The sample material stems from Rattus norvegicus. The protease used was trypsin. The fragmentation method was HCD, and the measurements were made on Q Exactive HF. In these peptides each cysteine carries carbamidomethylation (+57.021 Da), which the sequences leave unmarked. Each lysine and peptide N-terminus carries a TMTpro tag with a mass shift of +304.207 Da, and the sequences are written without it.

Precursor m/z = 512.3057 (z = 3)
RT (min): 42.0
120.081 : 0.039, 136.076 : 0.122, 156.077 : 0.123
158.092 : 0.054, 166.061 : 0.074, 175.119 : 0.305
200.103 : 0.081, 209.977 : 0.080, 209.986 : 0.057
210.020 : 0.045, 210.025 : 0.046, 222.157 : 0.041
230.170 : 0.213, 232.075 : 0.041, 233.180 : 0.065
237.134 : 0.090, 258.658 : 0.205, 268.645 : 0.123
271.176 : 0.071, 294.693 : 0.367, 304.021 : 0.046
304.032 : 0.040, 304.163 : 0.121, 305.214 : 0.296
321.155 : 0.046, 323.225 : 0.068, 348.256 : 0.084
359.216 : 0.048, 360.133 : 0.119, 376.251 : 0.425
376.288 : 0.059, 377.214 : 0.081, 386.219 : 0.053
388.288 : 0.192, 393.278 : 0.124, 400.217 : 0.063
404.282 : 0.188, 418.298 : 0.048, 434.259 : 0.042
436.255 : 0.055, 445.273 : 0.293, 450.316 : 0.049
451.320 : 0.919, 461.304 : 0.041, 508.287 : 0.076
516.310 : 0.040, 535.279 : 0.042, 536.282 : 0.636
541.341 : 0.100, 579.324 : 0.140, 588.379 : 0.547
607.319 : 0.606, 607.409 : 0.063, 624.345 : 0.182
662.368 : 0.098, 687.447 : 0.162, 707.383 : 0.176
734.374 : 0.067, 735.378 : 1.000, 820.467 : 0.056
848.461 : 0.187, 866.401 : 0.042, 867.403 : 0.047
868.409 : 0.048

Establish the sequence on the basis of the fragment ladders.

The 3+ precursor ion, m/z 512.3057, has neutral mass 1533.895 Da.

y-ion ladder, read starting at the C-terminus, from H2O plus a proton (19.018):
y1 451.320: +432.302 = K(+304.21)
y2 588.379: +137.059 = H
y3 687.447: +99.068 = V
Remaining mass between the last y ion and MH+: 847.46 = residues left unassigned

b series, N-terminal end first, starting from the mass of a proton (1.007):
b1 376.251: +375.244 = A with the terminal +304.21
b2 536.282: +160.031 = C(+57.02)
b3 607.319: +71.037 = A
b4 735.378: +128.059 = Q
b5 848.461: +113.083 = L/I
From: last b ion; to: whole peptide (MH+ - H2O); difference: 668.43 = residues left unassigned

The matching sequence is ACAQIVHK, which has a calculated mass of 1533.895 Da. Telling L from I takes more than these masses.

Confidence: 99%
Ion assignments: b(4) 735.378, y(1) 451.320, b(2) 536.282, b(3) 607.319, y(2) 588.379, b(1) 376.251, y(2)²⁺ 294.693, tag ion 305.214, b(5) 848.461, a(4) 707.383, y(3) 687.447, a(3) 579.324, internal CAQ 360.133, internal VH 237.134, a(1) 348.256, internal AQ 200.103, a(2) 508.287, a(5) 820.467, internal CA 232.075